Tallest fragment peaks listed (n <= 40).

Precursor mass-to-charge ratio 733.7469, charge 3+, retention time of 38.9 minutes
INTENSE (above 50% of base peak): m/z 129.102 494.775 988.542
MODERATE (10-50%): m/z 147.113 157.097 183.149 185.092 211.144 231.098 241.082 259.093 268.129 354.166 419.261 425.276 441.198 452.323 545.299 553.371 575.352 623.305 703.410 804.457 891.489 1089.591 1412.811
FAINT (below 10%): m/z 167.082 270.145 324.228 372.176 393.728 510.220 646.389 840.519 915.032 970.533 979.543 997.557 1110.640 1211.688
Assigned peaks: y1 (147.113), y4 (419.261), y6 (575.352), y7 (646.389), y8 (703.410), y9 (804.457), y10 (891.489), y11 (988.542), y11(2+) (494.775), y12 (1089.591), y12(2+) (545.299), y15 (1412.811), b2 (259.093), b3 (372.176), b9 (997.557), b10 (1110.640), b11 (1211.688), y1-H2O (129.102), y9-H2O(2+) (393.728), y11-H2O (970.533), b2-H2O (241.082), b3-H2O (354.166), b4-H2O (441.198), b9-H2O (979.543), a2 (231.098), int GV (157.097), int PS-H2O (167.082), int PI-CO (183.149), int PS (185.092), int PI (211.144), int PIL (324.228), int PILT (425.276), int LKPI (452.323)
Sequences that fit:
#1 EELSSLKPILTPSTGAGVGSKK, 99%
Modifications: none
Chemical formula: C96H167N25O33
Calculated monoisotopic mass: 2198.2158 Da
Matched intensity: 90%
Backbone bonds with an ion: 13 of 21
Source protein: Collagen alpha-3(VI) chain (Col6a3, E9PWQ3)

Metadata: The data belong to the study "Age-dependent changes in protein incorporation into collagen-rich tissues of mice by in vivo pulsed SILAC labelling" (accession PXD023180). Derived from Mus musculus. The sample: treatment: pulsed SILAC heavy lysine diet. Cleavage enzyme: trypsin. Fragmentation method: HCD.